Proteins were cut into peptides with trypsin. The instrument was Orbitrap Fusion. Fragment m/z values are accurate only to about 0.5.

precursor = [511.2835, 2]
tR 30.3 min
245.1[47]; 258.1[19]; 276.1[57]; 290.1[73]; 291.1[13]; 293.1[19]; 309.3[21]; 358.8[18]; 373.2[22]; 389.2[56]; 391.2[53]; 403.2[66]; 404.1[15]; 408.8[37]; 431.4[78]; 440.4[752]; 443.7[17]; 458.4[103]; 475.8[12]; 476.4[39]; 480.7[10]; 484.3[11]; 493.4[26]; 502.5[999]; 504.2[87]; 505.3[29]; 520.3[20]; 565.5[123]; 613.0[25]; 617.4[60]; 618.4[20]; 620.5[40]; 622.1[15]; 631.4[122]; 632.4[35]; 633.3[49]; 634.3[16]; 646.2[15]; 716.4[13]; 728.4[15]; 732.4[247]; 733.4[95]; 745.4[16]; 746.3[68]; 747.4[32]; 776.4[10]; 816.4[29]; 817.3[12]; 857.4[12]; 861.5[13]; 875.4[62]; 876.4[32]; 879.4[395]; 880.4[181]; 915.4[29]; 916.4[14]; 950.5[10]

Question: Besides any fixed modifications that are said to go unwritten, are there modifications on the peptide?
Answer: No reportable modification.

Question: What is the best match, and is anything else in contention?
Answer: AAFTELLEK - 0.99

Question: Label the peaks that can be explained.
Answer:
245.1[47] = n/a; 258.1[19] = n/a; 276.1[57] = y2; 290.1[73] = b3; 291.1[13] = n/a; 293.1[19] = n/a; 309.3[21] = n/a; 358.8[18] = n/a; 373.2[22] = b4-H2O; 389.2[56] = y3; 391.2[53] = b4; 403.2[66] = n/a; 404.1[15] = n/a; 408.8[37] = n/a; 431.4[78] = n/a; 440.4[752] = y7²⁺; 443.7[17] = n/a; 458.4[103] = n/a; 475.8[12] = n/a; 476.4[39] = n/a; 480.7[10] = n/a; 484.3[11] = n/a; 493.4[26] = n/a; 502.5[999] = parent-H2O²⁺; 504.2[87] = n/a; 505.3[29] = n/a; 520.3[20] = n/a; 565.5[123] = n/a; 613.0[25] = n/a; 617.4[60] = n/a; 618.4[20] = n/a; 620.5[40] = n/a; 622.1[15] = n/a; 631.4[122] = y5; 632.4[35] = y5 iso1; 633.3[49] = b6; 634.3[16] = b6 iso1; 646.2[15] = n/a; 716.4[13] = n/a; 728.4[15] = n/a; 732.4[247] = y6; 733.4[95] = y6 iso1; 745.4[16] = n/a; 746.3[68] = b7; 747.4[32] = b7 iso1; 776.4[10] = n/a; 816.4[29] = n/a; 817.3[12] = n/a; 857.4[12] = n/a; 861.5[13] = n/a; 875.4[62] = b8; 876.4[32] = b8 iso1; 879.4[395] = y7; 880.4[181] = y7 iso1; 915.4[29] = n/a; 916.4[14] = n/a; 950.5[10] = n/a

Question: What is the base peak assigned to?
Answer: m/z: 502.5 | Ion: parent-H2O²⁺ | Description: the whole peptide after loss of water

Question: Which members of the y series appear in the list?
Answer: y2, y3, y5, y6 and y7.